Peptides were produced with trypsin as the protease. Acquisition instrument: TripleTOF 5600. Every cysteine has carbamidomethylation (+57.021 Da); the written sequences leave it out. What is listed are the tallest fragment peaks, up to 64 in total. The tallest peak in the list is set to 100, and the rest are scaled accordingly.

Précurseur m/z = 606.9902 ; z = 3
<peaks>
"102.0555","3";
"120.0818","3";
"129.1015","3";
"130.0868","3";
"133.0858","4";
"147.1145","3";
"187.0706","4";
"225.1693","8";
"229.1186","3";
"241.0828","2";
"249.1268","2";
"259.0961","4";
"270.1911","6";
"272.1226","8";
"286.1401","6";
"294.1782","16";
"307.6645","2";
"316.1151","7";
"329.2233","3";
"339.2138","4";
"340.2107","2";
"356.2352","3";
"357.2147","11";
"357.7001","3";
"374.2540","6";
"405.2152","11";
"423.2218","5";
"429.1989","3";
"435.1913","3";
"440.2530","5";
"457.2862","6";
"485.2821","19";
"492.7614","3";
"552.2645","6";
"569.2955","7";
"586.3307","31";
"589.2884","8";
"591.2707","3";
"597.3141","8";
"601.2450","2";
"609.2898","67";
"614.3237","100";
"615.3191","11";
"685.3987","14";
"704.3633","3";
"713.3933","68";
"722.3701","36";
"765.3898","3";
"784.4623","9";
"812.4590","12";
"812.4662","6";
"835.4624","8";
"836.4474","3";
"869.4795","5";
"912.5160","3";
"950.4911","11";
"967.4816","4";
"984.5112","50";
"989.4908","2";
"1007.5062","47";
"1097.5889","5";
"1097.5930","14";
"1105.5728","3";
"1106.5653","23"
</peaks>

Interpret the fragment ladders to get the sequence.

Neutral precursor mass: 1817.949 Da, from m/z 606.9902 at charge 3+.

y series | from C-terminus | start H2O + H+ (19.018):
y1 147.1145: +128.0967 = K
y2 294.1782: +147.0637 = F
y3 423.2218: +129.0436 = E
y4 552.2645: +129.0427 = E
y5 609.2898: +57.0253 = G
y6 722.3701: +113.0803 = L/I
y7 835.4624: +113.0923 = L/I
y8 950.4911: +115.0287 = D
y9 1007.5062: +57.0151 = G
y10 1106.5653: +99.0591 = V
The whole peptide (MH+) lies 712.39 above the last y ion, matching a gap, left open

The b series is read from the N-terminus and starts from a proton (1.007):
b2 270.1911: +269.1838 = possibly L/I + R
b4 485.2821: +215.0910 = possibly N + T, or Q + S
b5 614.3237: +129.0416 = E
b6 713.3933: +99.0696 = V
b7 812.4590: +99.0657 = V
b8 869.4795: +57.0205 = G
b9 984.5112: +115.0317 = D
b10 1097.5930: +113.0818 = L/I

Partial sequence: [269.1838 Da][215.0910 Da]EVVGDLLGEEFK. Mass does not tell L from I, so L stands for either.

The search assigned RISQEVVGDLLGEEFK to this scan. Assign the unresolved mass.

RI accounts for the 269.1838 gap (calc. 269.185).
SQ accounts for the 215.0910 gap (calc. 215.091).
The whole peptide comes to 1817.952 Da, against 1817.949 measured.

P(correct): 99%
Peak identities: [(102.06, "imm(E)"), (120.08, "imm(F)"), (129.10, "y1-H2O"), (130.09, "y1-NH3"), (147.11, "y1"), (187.07, "GE internal"), (229.12, "EV internal"), (270.19, "b2"), (272.12, "VGD internal"), (286.14, "GDL internal"), (294.18, "y2"), (307.66, "b5++"), (316.12, "GEE internal"), (329.22, "a3"), (339.21, "b3-H2O"), (405.22, "y3-H2O"), (423.22, "y3"), (429.20, "LGEE internal"), (457.29, "a4"), (485.28, "b4"), (492.76, "b9++"), (552.26, "y4"), (586.33, "a5"), (591.27, "y5-H2O"), (609.29, "y5"), (614.32, "b5"), (685.40, "a6"), (704.36, "y6-H2O"), (713.39, "b6"), (722.37, "y6"), (784.46, "a7"), (812.46, "b7"), (835.46, "y7"), (869.48, "b8"), (950.49, "y8"), (967.48, "b9-NH3"), (984.51, "b9"), (989.49, "y9-H2O"), (1007.51, "y9"), (1097.59, "b10"), (1106.57, "y10")]